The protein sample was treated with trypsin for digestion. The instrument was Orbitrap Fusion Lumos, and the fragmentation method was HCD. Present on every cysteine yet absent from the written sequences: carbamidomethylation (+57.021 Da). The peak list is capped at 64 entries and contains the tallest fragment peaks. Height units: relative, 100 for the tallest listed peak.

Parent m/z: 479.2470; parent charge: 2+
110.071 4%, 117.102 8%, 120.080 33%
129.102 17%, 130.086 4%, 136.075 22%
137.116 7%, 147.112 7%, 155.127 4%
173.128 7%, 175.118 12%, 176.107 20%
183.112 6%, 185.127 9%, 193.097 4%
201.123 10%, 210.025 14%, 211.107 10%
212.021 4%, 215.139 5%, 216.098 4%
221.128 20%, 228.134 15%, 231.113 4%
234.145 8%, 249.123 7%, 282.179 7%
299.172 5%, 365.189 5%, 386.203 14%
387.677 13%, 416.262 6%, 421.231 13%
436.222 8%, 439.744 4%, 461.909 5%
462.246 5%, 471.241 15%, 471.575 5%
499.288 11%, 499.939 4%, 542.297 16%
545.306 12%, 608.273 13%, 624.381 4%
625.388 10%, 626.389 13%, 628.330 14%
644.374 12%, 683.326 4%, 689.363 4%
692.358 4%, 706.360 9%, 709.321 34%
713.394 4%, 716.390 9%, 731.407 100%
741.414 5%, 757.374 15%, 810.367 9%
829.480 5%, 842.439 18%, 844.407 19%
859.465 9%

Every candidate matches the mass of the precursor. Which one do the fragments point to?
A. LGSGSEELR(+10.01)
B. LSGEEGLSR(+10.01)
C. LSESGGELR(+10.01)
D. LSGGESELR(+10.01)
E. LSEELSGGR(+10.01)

It's E: LSEELSGGR(+10.01). Matches (b and y ions) = 2 for A, 4 for B, 5 for C, 4 for D and 8 for E.

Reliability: 99%
Fragment assignments:
844.407 → y(8)
757.374 → y(7)
628.330 → y(6)
386.203 → y(4)
499.288 → y(5)
201.123 → b(2)
185.127 → y(1)
173.128 → a(2)
183.112 → b(2)-H2O
299.172 → y(3)